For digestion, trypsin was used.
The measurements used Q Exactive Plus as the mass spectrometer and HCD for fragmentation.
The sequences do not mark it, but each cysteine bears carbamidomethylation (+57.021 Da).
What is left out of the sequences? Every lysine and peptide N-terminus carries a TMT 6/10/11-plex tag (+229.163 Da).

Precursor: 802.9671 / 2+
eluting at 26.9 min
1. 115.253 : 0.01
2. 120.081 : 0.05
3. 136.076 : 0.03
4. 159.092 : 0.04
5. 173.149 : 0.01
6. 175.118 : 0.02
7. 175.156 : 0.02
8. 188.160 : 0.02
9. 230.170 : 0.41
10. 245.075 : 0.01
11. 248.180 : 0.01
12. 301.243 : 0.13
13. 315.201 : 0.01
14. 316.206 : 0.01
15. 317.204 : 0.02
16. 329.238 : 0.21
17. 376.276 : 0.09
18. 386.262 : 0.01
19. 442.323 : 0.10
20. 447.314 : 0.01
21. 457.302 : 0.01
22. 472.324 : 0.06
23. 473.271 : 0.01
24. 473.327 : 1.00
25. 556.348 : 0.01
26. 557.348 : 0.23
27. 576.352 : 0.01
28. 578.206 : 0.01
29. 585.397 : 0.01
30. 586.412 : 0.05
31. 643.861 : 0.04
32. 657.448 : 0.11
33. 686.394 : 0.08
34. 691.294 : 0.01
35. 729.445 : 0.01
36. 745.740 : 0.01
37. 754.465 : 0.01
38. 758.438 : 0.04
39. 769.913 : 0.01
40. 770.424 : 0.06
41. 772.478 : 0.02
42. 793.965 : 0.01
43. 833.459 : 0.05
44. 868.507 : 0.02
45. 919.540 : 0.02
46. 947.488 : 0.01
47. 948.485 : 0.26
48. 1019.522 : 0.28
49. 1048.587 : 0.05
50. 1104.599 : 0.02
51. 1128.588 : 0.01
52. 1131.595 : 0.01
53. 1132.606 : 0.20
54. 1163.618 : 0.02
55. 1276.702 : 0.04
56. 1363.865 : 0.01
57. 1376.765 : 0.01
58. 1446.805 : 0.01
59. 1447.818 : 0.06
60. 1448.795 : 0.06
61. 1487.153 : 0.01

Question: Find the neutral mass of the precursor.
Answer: It comes to 1603.920 Da, via (m/z − 1.00728) × 2.

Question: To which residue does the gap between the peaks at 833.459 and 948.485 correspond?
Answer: The step is 115.026; aspartate (D) has residue mass 115.027 and matches it.

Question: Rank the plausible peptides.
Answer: VIDEFDAIPK
Assignment confidence: 99%

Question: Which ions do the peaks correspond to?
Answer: imm. F 120.081, whole tag 230.170, int DE 245.075, a1 301.243, b1 329.238, y1 376.276, b2 442.323, y2 473.327, b3 557.348, y3 586.412, y4 657.448, b4 686.394, y5-H2O 754.465, y5 772.478, precursor-H2O^2 793.965, b5 833.459, y6 919.540, b6 948.485, b7 1019.522, y7 1048.587, b8 1132.606, y8 1163.618, y9 1276.702

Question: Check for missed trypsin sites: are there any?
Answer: None were missed.

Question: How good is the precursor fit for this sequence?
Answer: The theoretical m/z is 802.9686, which gives an error of -1.9 ppm.

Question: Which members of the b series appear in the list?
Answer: b1, b2, b3, b4, b5, b6, b7 and b8.

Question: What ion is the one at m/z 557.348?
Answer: mz=557.348; ion=b3; description=the first 3 residues (VID), charge 1+